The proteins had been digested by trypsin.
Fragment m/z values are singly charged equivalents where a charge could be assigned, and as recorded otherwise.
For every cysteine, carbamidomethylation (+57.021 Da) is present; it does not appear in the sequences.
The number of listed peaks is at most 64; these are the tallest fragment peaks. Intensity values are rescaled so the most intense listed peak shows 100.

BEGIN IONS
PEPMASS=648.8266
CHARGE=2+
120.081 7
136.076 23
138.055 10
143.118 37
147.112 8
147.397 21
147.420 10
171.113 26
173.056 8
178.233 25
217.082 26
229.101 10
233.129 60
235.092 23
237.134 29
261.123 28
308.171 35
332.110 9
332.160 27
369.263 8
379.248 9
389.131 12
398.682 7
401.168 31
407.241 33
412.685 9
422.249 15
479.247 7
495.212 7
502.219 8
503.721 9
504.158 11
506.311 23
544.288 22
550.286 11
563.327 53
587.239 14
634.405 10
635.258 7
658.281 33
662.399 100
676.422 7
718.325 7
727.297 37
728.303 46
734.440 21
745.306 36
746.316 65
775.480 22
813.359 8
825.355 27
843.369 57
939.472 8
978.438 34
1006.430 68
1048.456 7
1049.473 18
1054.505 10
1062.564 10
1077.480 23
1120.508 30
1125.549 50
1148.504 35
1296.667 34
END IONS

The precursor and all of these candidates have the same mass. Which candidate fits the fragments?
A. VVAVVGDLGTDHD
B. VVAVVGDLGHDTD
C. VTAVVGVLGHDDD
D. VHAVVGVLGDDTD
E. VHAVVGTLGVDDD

VHAVVGVLGDDTD, candidate D. b and y ions matched: 0 for A, 2 for B, 0 for C, 10 for D and 5 for E.

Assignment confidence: high, 99%
Annotation:
235.092 y2+
635.258 y6+
237.134 b2+
308.171 b3+
407.241 b4+
506.311 b5+
563.327 b6+
662.399 b7+
775.480 b8+
1062.564 b11+
217.082 y2-H2O+
332.110 y3-H2O+
504.158 y5-H2O+
379.248 a4+
634.405 a7+
389.131 internal GDDT
401.168 internal LGDD